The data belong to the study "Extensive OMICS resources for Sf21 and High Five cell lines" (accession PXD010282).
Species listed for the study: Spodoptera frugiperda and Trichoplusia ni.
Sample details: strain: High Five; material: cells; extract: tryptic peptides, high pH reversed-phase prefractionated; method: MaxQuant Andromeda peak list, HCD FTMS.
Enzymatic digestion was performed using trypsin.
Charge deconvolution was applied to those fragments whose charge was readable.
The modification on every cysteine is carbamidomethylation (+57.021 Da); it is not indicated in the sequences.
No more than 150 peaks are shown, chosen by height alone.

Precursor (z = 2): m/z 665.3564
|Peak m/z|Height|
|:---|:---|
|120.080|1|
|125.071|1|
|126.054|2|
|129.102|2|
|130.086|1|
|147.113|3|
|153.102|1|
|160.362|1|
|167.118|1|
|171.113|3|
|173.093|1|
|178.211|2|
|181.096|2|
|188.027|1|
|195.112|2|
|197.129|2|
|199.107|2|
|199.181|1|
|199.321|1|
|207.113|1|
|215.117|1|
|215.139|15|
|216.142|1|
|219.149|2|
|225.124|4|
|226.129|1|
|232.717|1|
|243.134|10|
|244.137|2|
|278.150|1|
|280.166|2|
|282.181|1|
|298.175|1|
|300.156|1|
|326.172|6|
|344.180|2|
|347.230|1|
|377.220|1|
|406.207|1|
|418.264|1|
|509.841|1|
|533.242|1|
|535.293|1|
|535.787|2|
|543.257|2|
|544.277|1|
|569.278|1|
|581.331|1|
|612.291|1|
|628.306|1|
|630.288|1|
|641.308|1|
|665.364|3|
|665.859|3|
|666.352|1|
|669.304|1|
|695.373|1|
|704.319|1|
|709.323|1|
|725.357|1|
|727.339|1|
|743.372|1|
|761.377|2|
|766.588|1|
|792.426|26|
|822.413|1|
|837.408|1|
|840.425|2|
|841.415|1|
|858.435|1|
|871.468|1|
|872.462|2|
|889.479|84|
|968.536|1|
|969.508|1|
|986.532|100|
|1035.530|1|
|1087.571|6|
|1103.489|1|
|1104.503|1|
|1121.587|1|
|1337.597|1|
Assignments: 147.113: y1 +K; 347.230: y3 +SL; 418.264: y4 +A; 581.331: y5 +Y; 695.373: y6 +N; 792.426: y7 +P; 889.479: y8 +P; 986.532: y9 +P; 1087.571: y10 +T; 243.134: b2 +EL; 344.180: b3 +T; 129.102: y1-18; 130.086: y1-17; 871.468: y8-18; 969.508: y9-17; 535.293: y10-18^2+; 225.124: b2-18; 326.172: b3-18; 215.139: a2; 167.118: internal PP-28; 171.113: internal TP-28; 181.096: internal TP-18; 195.112: internal PP; 199.107: internal TP; 406.207: internal PPPN; 543.257: internal PPNYA; 630.288: internal PPNYAS; 216.142: a2 13C; 226.129: b2-18 13C; 244.137: b2 13C
Top hit: ELTPPPNYASLK - firm, 99%
PTMs: none
Elemental formula: C61H96N14O19
Calculated monoisotopic mass: 1328.6976 Da
Share of listed intensity explained: 85%
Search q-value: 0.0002
Protein's organism: Trichoplusia ni
Order not fixed by the main ion series: E1-L2, S10-L11